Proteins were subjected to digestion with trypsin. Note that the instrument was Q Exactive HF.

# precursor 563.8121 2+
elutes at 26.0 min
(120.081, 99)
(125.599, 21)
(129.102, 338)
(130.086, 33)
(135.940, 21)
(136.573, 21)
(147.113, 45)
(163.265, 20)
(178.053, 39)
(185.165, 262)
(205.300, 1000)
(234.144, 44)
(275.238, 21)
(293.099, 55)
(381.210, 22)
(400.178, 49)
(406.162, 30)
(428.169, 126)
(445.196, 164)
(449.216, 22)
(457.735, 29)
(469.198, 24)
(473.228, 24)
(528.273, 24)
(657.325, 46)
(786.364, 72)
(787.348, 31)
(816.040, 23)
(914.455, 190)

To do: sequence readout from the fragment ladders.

The precursor is at m/z 563.8121, its charge is 2+, and its neutral mass is 1125.610 Da.

y ladder, starting at 19.018 for water plus a proton, read from the C-terminus:
y1 147.113: +128.095 = K
y2 234.144: +87.031 = S
y3 381.210: +147.066 = F
y4 528.273: +147.063 = F
y5 657.325: +129.052 = E
y6 786.364: +129.039 = E
y7 914.455: +128.091 = K
Spacing between the final y ion and MH+: 212.16 = a mass that would fit L/I + V

That gives [212.16]KEEFFSK; these steps do not settle the rest.

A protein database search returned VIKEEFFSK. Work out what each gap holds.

The gap of 212.16 is VI, calculated 212.152.
Its calculated mass is 1125.607 Da, and the precursor gives 1125.610.

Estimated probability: 0.99
Peak annotations:
m/z 120.08: imm. F
m/z 129.10: y1-H2O+
m/z 130.09: y1-NH3+
m/z 147.11: y1+
m/z 185.17: a2+
m/z 234.14: y2+
m/z 381.21: y3+
m/z 406.16: internal EEF
m/z 449.22: y7-NH3++
m/z 457.74: y7++
m/z 528.27: y4+
m/z 657.33: y5+
m/z 786.36: y6+
m/z 914.46: y7+